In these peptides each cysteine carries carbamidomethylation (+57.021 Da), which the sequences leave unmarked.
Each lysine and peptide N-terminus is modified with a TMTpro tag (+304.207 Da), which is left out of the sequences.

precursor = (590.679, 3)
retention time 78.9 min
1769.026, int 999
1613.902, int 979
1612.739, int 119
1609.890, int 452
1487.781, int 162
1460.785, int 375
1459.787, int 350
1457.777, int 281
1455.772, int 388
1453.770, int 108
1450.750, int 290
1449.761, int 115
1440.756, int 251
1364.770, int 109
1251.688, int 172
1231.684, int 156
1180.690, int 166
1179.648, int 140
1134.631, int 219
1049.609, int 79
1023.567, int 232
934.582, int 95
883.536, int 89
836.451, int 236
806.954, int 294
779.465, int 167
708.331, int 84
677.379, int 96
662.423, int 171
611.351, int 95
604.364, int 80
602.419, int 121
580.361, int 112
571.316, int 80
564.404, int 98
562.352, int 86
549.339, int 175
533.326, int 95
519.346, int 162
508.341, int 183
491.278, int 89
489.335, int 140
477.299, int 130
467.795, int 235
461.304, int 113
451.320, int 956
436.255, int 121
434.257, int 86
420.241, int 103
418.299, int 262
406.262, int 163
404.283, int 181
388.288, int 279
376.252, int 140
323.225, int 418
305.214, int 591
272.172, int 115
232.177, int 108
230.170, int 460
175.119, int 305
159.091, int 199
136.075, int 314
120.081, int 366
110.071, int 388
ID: TLAMDVMKPR [very likely, 90%]
Mods: only the fixed ones
Molecular formula: C65[13C]14H138N16[15N]4O20S2
Calculated mass: 1769.0189 Da
Bonds covered: 6 of 9
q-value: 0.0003
Protein: H(+)/Cl(-) exchange transporter 5 (Clcn5, Q9WVD4)
Residues: 650-659
Species: Mus musculus
Order taken from the database: A3-M4, V6-K8
Fragment ions: 175.119 is y1 | 272.172 is y2 | 934.582 is y5 | 467.795 is y5 2+ | 1049.609 is y6 | 1251.688 is y8 | 1364.770 is y9 | 406.262 is b1 | 519.346 is b2 | 836.451 is b5 | 305.214 is intact tag

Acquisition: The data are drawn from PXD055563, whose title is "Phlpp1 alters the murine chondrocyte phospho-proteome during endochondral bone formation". Biological source: Mus musculus. Conditions of this sample: material: chondrocytes; extract: total protein (unenriched); fraction: 06. Proteolysis was carried out with trypsin. Instrument: Orbitrap Fusion Lumos.